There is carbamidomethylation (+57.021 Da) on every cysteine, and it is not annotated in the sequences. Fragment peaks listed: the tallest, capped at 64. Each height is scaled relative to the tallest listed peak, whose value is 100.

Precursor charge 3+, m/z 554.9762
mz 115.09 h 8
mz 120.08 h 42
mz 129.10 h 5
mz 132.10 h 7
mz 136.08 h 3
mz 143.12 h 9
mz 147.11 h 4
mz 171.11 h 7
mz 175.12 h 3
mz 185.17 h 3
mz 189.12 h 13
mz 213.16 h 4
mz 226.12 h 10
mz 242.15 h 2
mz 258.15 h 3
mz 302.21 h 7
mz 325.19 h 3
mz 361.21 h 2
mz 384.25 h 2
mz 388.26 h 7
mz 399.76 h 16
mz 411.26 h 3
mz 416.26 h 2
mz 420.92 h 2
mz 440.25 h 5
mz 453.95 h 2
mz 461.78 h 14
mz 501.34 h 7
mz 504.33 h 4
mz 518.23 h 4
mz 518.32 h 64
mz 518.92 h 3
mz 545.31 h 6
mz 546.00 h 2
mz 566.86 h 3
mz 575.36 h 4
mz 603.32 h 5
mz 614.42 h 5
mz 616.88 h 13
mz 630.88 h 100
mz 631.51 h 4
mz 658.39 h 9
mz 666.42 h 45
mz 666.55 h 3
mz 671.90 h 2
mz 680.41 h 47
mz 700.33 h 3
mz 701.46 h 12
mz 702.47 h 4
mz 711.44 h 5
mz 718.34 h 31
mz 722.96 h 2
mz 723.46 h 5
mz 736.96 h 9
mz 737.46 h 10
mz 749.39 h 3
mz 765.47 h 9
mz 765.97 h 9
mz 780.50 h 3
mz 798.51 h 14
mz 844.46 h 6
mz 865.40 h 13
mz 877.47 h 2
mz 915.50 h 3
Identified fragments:
m/z 147.11: y1 +K
m/z 388.26: y3 +LQ
m/z 501.34: y4 +I
m/z 614.42: y5 +L
m/z 701.46: y6 +S
m/z 798.51: y7 +P
m/z 399.76: y7^2+
m/z 440.25: b4
m/z 603.32: b5 +Y
m/z 718.34: b6 +D
m/z 865.40: b7 +F
m/z 129.10: y1-H2O
m/z 258.15: y2-NH3
m/z 780.50: y7-H2O
m/z 700.33: b6-H2O
m/z 411.26: PSLI internal
m/z 120.08: imm. F
m/z 136.08: imm. Y
Peptide candidates:
1. [Delta:H(2)C(2)]-KGIDYDFPSLILQK (65%)
2. anything else (35%)
Neutral mass: 1661.907 Da

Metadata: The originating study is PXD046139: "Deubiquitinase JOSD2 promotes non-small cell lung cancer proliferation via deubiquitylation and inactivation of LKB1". Species of origin: Homo sapiens. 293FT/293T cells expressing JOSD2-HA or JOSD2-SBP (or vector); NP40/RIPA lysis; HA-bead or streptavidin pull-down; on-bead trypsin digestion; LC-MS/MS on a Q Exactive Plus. Recorded for this sample: material: cell lysate affinity pull-down. Peptides were produced with trypsin as the protease. MS/MS on Q Exactive Plus, fragmentation by HCD.